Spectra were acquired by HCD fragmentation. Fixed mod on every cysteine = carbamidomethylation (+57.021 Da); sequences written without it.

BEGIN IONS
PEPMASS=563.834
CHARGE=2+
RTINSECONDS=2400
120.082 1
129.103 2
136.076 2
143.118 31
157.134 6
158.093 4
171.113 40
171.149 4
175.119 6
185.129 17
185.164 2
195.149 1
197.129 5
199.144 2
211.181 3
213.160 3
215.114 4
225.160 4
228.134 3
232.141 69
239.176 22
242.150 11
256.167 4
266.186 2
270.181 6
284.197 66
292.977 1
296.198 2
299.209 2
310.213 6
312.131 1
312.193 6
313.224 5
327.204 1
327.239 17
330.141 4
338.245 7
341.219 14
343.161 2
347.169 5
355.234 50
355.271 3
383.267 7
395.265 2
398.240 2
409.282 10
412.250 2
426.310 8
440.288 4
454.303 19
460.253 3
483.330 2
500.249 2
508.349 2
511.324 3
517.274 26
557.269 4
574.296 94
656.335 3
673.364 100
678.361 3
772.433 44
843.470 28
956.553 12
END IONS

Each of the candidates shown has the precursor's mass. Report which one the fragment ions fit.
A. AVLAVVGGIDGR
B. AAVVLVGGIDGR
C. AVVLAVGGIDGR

Final answer: A, AVLAVVGGIDGR.

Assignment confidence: 0.99
Fragment ions: 143.12 is a2, 157.13 is internal LA-CO, 158.09 is y1-NH3, 171.11 is b2, 171.15 is internal VV-CO, 175.12 is y1, 185.13 is internal LA, 185.16 is internal VL-CO, 199.14 is internal VV, 213.16 is internal VL, 215.11 is y2-NH3, 228.13 is internal GGI, 232.14 is y2, 256.17 is internal VVG, 266.19 is b3-H2O, 270.18 is internal AVV, 284.20 is b3, 327.20 is internal AVVG, 327.24 is a4, 330.14 is y3-NH3, 343.16 is internal GGID, 347.17 is y3, 355.23 is b4, 383.27 is internal VLAV, 426.31 is a5, 454.30 is b5, 460.25 is y4, 500.25 is y5-NH3, 517.27 is y5, 557.27 is y6-NH3, 574.30 is y6, 656.34 is y7-NH3, 673.36 is y7, 772.43 is y8, 843.47 is y9, 956.55 is y10